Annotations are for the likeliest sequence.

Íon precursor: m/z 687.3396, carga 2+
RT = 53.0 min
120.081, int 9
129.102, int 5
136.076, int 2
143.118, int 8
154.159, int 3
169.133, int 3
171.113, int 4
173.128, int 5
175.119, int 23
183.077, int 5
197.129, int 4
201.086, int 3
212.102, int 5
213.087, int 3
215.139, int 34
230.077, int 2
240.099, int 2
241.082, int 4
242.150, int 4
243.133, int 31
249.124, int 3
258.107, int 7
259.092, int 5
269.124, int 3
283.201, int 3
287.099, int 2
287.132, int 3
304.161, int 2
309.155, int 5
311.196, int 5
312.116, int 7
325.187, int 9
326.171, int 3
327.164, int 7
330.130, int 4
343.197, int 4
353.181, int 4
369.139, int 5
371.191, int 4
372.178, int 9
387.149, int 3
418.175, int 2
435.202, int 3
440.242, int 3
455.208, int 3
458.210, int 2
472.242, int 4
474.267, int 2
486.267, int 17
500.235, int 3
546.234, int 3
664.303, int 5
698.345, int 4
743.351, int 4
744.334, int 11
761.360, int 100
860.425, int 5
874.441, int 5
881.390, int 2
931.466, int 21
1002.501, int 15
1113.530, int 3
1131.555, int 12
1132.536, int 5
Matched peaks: 143.118 = int(GI-28) | 171.113 = int(GI) | 175.119 = y1 | 183.077 = int(EA-18) | 201.086 = int(EA) | 215.139 = a2 | 240.099 = int(EAG-18) | 241.082 = int(EE-18) | 242.150 = int(AGI) | 243.133 = b2 | 258.107 = int(EAG) | 259.092 = int(EE) | 287.132 = y2-17 | 304.161 = y2 | 309.155 = int(PTQ-18) | 312.116 = int(EEA-18) | 327.164 = int(PTQ) | 330.130 = int(EEA) | 371.191 = int(EAGI) | 372.178 = b3 | 387.149 = int(EEAG) | 418.175 = y3-17 | 435.202 = y3 | 458.210 = int(PTQM) | 472.242 = a5 | 500.235 = b5 | 546.234 = y4-17 | 664.303 = y5 | 743.351 = y6-18 | 744.334 = y6-17 | 761.360 = y6 | 874.441 = y7 | 931.466 = y8 | 1002.501 = y9 | 1113.530 = y10-18 | 1131.555 = y10
Plausible peptides: {"LEEAGIPTQMER": "confident"}
Modifications: none | Mass error: -0.7 ppm | Matched intensity: 75% | Bond coverage: 9 of 11 | Protein: Phosphoribosylaminoimidazole-succinocarboxamide synthase (purC, B4EY76)

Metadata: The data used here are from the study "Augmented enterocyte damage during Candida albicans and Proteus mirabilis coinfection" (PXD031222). The study covers Candida albicans and Proteus mirabilis HI4320. Sample conditions: strain: HI4320; medium: KBM cell culture medium; treatment: none (unconditioned medium); time: 5 h. Protease used: trypsin. Instrument used: Q Exactive HF.